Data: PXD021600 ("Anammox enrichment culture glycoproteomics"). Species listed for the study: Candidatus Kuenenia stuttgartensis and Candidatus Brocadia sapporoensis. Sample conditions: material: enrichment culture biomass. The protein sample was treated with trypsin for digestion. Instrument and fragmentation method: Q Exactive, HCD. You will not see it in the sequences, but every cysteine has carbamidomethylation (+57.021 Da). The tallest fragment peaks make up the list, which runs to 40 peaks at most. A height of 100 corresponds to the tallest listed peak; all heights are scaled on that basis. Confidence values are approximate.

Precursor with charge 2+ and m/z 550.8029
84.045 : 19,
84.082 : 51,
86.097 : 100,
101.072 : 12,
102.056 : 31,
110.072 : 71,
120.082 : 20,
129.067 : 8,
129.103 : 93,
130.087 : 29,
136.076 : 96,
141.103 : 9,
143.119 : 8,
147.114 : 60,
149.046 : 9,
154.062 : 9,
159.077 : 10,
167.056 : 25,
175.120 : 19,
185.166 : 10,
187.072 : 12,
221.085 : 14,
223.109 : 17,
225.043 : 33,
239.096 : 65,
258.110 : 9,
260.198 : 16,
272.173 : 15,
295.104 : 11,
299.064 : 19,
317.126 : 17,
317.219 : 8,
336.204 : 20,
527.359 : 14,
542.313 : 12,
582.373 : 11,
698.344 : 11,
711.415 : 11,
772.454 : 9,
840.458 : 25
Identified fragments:
147.114  y1
317.219  y3
527.359  y5
772.454  y8
187.072  b2
258.110  b3
129.103  y1-H2O
130.087  y1-NH3
102.056  a1
159.077  a2
84.045  imm(E-H2O)
84.082  imm(K-NH3)
86.097  imm(L/I)
Peptide: EGAASSAPIAVK
Match probability: 0.99
Next best: nothing close
Modified residues: none; Formula: C47H81N13O17; Calculated mass: 1099.5873 Da; Error: +3.5 ppm; Bond coverage: 6 of 11; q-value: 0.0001; Neutral mass: 1099.591 Da; Residues the ladder does not order: E1-G2, S5-A7, P8-I9, A10-V11